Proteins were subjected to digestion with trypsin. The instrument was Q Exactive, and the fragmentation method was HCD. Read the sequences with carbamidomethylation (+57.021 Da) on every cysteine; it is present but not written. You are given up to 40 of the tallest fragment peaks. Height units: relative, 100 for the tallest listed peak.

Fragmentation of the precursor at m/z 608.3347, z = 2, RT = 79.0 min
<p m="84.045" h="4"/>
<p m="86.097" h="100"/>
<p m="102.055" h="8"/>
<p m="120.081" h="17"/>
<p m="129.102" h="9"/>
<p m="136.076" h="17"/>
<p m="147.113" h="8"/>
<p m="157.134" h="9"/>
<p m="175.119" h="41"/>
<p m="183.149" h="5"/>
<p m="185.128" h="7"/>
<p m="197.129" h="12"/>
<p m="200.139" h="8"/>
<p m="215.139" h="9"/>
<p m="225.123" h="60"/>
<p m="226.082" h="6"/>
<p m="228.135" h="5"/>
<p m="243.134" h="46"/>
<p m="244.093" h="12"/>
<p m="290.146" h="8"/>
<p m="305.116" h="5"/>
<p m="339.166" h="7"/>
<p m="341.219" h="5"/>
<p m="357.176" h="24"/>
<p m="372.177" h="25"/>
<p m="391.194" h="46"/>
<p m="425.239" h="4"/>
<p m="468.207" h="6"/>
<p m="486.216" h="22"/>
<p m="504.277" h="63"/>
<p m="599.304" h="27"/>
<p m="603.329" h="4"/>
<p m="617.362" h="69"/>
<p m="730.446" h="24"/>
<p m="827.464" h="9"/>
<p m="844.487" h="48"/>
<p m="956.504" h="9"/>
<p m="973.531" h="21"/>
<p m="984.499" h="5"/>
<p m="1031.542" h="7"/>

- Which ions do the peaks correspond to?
  84.045	imm. E-H2O
86.097	imm. L/I
102.055	a1
175.119	y1
200.139	NL-CO internal
215.139	a2
225.123	b2-H2O
226.082	EN-H2O internal
228.135	NL internal
243.134	b2
244.093	EN internal
290.146	y2
339.166	LEN-H2O internal
341.219	NLL internal
357.176	LEN internal
372.177	b3
391.194	y3
468.207	b4-H2O
486.216	b4
504.277	y4
599.304	b5
617.362	y5
730.446	y6
827.464	y7-NH3
844.487	y7
956.504	y8-NH3
973.531	y8

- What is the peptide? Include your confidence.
  (+42.01)-SLENLLITDR [0.99]

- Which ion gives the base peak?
  The peak at m/z 86.097 is assigned to imm. L/I, which represents the immonium ion of leucine or isoleucine.

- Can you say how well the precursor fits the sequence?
  Error +3.4 ppm vs. calculated m/z 608.3326.